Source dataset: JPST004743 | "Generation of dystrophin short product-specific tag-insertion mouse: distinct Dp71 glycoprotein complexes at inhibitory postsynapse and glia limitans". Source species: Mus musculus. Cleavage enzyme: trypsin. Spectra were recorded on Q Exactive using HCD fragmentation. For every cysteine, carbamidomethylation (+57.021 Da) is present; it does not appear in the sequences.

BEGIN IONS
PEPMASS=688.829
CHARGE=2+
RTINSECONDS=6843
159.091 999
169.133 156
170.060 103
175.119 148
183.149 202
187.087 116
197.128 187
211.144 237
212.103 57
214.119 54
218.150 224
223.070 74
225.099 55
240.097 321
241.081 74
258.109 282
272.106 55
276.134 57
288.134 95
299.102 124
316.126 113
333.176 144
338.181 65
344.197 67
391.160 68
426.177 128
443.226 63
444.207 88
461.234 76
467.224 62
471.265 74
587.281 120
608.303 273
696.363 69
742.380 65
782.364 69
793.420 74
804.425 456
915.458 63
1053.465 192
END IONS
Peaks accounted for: no ion series assigned
Candidates: none found
Measured neutral mass: 1375.643 Da